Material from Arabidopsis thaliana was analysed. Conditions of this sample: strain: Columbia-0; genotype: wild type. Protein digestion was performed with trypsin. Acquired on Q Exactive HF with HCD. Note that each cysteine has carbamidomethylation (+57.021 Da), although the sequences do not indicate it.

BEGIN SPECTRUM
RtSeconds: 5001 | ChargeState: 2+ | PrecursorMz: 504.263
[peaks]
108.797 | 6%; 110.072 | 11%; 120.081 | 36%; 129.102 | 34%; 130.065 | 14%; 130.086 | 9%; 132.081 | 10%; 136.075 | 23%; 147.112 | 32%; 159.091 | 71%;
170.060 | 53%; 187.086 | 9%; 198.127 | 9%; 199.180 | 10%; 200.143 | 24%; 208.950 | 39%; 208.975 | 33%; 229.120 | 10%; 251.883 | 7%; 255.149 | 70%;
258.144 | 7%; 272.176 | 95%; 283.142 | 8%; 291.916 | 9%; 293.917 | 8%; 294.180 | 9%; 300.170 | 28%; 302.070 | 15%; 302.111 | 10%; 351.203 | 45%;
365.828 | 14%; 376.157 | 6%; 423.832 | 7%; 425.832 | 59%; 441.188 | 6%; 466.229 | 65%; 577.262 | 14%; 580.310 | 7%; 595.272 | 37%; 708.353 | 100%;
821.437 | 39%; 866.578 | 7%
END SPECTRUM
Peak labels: y1 +K (147.112), y2 +F (294.180), y3 +G (351.203), y4 +N[Deamidated] (466.229), y5 +E (595.272), y6 +I (708.353), y7 +L (821.437), b2 +WL (300.170), y1-H2O (129.102), y1-NH3 (130.086), y5-H2O (577.262), a2 (272.176), imm(F) (120.081), imm(W) (159.091)
Likeliest peptide: WLIEN[Deamidated]GFK (confidence 99%)
Chemical formula: C49H70N10O13
Share of listed intensity explained: 56%
Backbone bonds with an ion: 7 of 7